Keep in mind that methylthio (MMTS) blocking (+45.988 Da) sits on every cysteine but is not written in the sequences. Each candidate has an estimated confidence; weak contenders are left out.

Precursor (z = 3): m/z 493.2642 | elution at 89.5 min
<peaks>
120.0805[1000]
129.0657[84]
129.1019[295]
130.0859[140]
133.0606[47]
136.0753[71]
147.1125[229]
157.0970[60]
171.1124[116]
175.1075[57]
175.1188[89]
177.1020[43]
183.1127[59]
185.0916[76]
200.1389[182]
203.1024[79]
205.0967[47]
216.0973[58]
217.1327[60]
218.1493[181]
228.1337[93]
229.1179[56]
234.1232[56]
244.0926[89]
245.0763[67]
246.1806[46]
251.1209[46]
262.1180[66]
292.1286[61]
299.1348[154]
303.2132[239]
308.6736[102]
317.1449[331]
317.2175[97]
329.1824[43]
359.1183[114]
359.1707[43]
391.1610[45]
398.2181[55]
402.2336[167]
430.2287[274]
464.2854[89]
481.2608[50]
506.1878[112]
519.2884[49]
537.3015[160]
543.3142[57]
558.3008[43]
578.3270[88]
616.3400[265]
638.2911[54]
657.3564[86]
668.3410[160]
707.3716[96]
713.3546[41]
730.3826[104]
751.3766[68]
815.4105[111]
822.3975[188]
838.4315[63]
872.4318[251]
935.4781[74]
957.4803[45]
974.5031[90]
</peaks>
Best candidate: TTNILLDENFVAK [probable, 90%]
PTMs: none | Formula: C66H108N16O22 | Calculated monoisotopic mass: 1476.7824 Da | Error: -7.9 ppm | Bonds covered: 11 of 12 | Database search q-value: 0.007 | Measured neutral mass: 1476.771 Da
Assigned peaks: 147.1125 y1+ | 218.1493 y2+ | 317.2175 y3+ | 464.2854 y4+ | 578.3270 y5+ | 707.3716 y6+ | 822.3975 y7+ | 935.4781 y8+ | 203.1024 b2+ | 317.1449 b3+ | 430.2287 b4+ | 543.3142 b5+ | 129.1019 y1-H2O+ | 130.0859 y1-NH3+ | 200.1389 y2-H2O+ | 185.0916 b2-H2O+ | 299.1348 b3-H2O+ | 175.1075 a2+ | 402.2336 a4+ | 171.1124 internal-VA | 216.0973 internal-TN | 229.1179 internal-LD | 234.1232 internal-NF-CO | 244.0926 internal-EN | 245.0763 internal-DE | 262.1180 internal-NF | 329.1824 internal-TNI | 359.1183 internal-DEN | 391.1610 internal-ENF | 506.1878 internal-DENF | 120.0805 imm F
Probable second peptide in the scan: AGVQEIHFLPFNPTDKR, 4+, precursor 493.01. Ions: 129.0657 b2+ | 175.1188 y1+ | 228.1337 b3+ | 303.2132 y2+ | 519.2884 y4+ | 616.3400 y5+ | 730.3826 y6+ | 974.5031 y8+

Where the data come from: Organism(s): Marchantia polymorpha. Proteins were subjected to digestion with trypsin. Spectra from Orbitrap Exploris 480, fragmentation method HCD.